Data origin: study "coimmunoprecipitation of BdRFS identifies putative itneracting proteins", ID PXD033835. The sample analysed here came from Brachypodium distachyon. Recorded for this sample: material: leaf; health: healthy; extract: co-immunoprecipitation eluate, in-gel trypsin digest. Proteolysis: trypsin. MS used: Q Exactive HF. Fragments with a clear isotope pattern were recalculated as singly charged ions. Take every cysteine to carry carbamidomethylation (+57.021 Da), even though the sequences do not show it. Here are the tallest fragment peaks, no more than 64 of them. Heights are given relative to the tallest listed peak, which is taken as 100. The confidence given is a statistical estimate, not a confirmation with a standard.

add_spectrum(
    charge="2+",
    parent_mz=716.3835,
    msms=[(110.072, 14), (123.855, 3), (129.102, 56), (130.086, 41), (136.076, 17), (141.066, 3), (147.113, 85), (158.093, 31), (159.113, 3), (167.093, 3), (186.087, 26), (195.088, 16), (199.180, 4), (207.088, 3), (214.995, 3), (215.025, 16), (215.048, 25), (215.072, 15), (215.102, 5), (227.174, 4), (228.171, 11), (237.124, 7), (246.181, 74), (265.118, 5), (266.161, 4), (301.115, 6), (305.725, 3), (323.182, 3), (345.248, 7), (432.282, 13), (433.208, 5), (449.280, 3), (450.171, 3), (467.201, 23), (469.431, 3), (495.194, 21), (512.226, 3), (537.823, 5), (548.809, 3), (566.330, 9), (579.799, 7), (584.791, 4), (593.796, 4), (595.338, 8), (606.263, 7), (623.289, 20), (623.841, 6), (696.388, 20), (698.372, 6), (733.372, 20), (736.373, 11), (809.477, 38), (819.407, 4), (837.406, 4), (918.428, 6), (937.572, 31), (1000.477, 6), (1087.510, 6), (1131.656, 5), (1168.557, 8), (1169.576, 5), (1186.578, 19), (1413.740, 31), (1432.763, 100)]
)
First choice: NADGHKITYSVVK
Match probability: 99%
Modified residues: none
Elemental formula: C63H102N18O20
Monoisotopic mass: 1430.7518 Da
Error: +0.5 ppm
Matched intensity: 69%
Backbone bonds with an ion: 10 of 12
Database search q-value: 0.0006
Observed mass: 1430.752 Da
Fragment ions:
* 110.07 = imm. H
* 129.10 = y1-H2O
* 130.09 = y1-NH3
* 136.08 = imm. Y
* 147.11 = y1
* 158.09 = a2
* 167.09 = int(GH-CO)
* 186.09 = b2
* 195.09 = int(GH)
* 228.17 = y2-H2O
* 237.12 = int(TY-CO)
* 246.18 = y2
* 265.12 = int(TY)
* 266.16 = int(HK)
* 301.12 = b3
* 323.18 = int(GHK)
* 345.25 = y3
* 432.28 = y4
* 467.20 = a5
* 495.19 = b5
* 537.82 = y9++
* 566.33 = y10++
* 584.79 = b11-H2O++
* 593.80 = b11++
* 606.26 = b6-NH3
* 623.29 = b6
* 623.84 = y11++
* 696.39 = y6
* 736.37 = b7
* 809.48 = y7
* 819.41 = b8-H2O
* 937.57 = y8
* 1000.48 = b9
* 1087.51 = b10
* 1131.66 = y10
* 1186.58 = b11